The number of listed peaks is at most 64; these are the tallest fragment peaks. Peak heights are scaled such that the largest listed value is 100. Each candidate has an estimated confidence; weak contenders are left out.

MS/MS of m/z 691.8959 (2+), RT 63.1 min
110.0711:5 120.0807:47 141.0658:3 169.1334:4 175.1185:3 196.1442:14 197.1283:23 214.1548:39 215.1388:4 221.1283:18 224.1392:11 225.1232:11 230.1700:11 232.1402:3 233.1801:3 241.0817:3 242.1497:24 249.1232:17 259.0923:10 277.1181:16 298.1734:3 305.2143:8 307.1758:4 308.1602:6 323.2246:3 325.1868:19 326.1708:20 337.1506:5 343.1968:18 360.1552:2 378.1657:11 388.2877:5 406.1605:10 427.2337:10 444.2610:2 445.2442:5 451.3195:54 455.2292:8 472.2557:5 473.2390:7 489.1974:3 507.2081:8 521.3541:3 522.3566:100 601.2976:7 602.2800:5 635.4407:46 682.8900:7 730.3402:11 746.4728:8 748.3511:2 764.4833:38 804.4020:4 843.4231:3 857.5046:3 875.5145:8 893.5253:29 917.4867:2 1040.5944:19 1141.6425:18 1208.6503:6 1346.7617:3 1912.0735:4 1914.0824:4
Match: QLTFEEIAK[+304.2071]
Estimated probability: 0.99
Competing matches: none close
PTMs: a TMTpro tag on K9; Monoisotopic mass: 1381.7778 Da; Mass error: -0.4 ppm; Cleavages seen: 7 of 8; Species: Rattus norvegicus
Peaks accounted for:
ion	m/z
immonium F	120.08
internal-LT-H2O	197.13
a2	214.15
internal-LT	215.14
internal-TF-CO	221.13
b2-H2O	224.14
b2-NH3	225.12
internal-EE-H2O	241.08
b2	242.15
internal-TF	249.12
internal-EE	259.09
internal-FE	277.12
whole tag	305.21
b3-H2O	325.19
b3-NH3	326.17
b3	343.20
internal-TFE-H2O	360.16
internal-TFE	378.17
internal-FEE	406.16
y1	451.32
b4-H2O	472.26
b4-NH3	473.24
internal-TFEE	507.21
y2	522.36
b5-H2O	601.30
b5-NH3	602.28
y3	635.44
parent-H2O²⁺	682.89
b6-H2O	730.34
y4-H2O	746.47
b6	748.35
y4	764.48
b7-H2O	843.42
y5-H2O	875.51
y5	893.53
y6	1040.59
y7	1141.64

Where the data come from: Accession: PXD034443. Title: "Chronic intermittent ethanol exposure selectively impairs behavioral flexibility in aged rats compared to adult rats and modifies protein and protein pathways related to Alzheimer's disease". Organism of origin: Rattus norvegicus. Sample conditions: material: hippocampus; time: young adult (8 weeks old at start); tmt mix: ethanol gavage and water gavage rats; fraction: 17. Digestion was done with trypsin. Acquisition instrument: Q Exactive HF.